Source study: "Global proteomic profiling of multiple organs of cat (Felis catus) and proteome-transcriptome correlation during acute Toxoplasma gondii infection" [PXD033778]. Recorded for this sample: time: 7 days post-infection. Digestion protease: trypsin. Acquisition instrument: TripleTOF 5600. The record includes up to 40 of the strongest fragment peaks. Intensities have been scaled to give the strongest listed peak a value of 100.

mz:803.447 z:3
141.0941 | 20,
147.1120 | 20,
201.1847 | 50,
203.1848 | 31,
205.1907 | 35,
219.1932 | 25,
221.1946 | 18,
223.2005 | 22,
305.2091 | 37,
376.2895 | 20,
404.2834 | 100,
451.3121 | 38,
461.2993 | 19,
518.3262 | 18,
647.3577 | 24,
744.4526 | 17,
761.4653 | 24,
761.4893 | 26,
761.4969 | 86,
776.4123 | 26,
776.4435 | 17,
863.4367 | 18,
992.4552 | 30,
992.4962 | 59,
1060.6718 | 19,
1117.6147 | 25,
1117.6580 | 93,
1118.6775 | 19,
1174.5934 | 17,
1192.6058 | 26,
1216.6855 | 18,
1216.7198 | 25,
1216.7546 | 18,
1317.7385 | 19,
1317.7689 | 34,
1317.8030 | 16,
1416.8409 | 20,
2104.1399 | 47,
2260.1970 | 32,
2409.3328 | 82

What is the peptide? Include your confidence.
(itraq8)-VGGEESEVTVGGLEPGRK(itraq8)
Reliability: secure

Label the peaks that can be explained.
- y1, 451.3121
- y4, 761.4969
- y8, 1117.6580
- y9, 1216.7198
- y10, 1317.7689
- y11, 1416.8409
- b1, 404.2834
- b2, 461.2993
- b3, 518.3262
- b4, 647.3577
- b5, 776.4123
- b6, 863.4367
- b7, 992.4962
- b9, 1192.6058
- y4-NH3, 744.4526
- b9-H2O, 1174.5934
- a1, 376.2895
- cleaved tag, 305.2091

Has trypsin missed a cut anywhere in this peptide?
1 skipped, after R17.

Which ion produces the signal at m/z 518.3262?
What appears at m/z 518.3262 is b3, namely the first 3 residues (VGG), charge 1+.

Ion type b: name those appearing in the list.
b1, b2, b3, b4, b5, b6, b7 and b9.

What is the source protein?
Tenascin XB (TNXB, A0ABI7YZP1), residues 1675 to 1692.